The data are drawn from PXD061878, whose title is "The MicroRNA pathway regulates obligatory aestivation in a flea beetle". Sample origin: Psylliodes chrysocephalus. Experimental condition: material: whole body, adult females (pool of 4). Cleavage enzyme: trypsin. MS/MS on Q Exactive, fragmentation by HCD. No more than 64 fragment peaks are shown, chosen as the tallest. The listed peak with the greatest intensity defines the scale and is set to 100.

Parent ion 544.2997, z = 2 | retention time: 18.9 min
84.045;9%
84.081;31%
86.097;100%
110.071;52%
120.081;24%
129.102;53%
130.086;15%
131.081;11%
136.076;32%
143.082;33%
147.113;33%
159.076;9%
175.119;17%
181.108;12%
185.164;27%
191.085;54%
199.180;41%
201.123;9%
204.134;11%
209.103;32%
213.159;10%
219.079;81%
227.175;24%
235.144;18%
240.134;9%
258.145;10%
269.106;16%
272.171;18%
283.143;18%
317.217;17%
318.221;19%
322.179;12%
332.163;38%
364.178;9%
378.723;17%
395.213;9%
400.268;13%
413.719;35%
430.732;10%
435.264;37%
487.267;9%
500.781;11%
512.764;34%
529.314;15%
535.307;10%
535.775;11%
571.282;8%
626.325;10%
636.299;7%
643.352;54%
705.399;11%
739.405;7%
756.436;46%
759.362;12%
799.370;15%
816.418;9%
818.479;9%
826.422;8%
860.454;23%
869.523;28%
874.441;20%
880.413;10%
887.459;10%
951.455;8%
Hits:
- SMLLNEKPR | 99%
Theoretical neutral mass: 1086.5856 Da; Share of listed intensity explained: 49%; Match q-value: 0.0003; Source protein: 2-hydroxyacyl-CoA lyase (PSYICH_LOCUS10580, A0A9P0D4C9); Neutral mass: 1086.585 Da; Residues the ladder does not order: none
Identified fragments:
84.045;9% imm. E-18
84.081;31% imm. K-17
86.097;100% imm. L/I
110.071;52% unassigned
120.081;24% unassigned
129.102;53% unassigned
130.086;15% unassigned
131.081;11% unassigned
136.076;32% unassigned
143.082;33% unassigned
147.113;33% unassigned
159.076;9% unassigned
175.119;17% y1
181.108;12% unassigned
185.164;27% unassigned
191.085;54% a2
199.180;41% internal LL-28
201.123;9% unassigned
204.134;11% unassigned
209.103;32% unassigned
213.159;10% unassigned
219.079;81% b2
227.175;24% internal LL
235.144;18% unassigned
240.134;9% internal EK-18
258.145;10% internal EK
269.106;16% unassigned
272.171;18% y2
283.143;18% unassigned
317.217;17% unassigned
318.221;19% unassigned
322.179;12% y5(2+)
332.163;38% b3
364.178;9% unassigned
378.723;17% y6(2+)
395.213;9% unassigned
400.268;13% y3
413.719;35% unassigned
430.732;10% unassigned
435.264;37% y7(2+)
487.267;9% unassigned
500.781;11% y8(2+)
512.764;34% unassigned
529.314;15% y4
535.307;10% unassigned
535.775;11% unassigned
571.282;8% unassigned
626.325;10% y5-17
636.299;7% unassigned
643.352;54% y5
705.399;11% unassigned
739.405;7% y6-17
756.436;46% y6
759.362;12% unassigned
799.370;15% unassigned
816.418;9% b7
818.479;9% unassigned
826.422;8% unassigned
860.454;23% unassigned
869.523;28% y7
874.441;20% unassigned
880.413;10% unassigned
887.459;10% unassigned
951.455;8% unassigned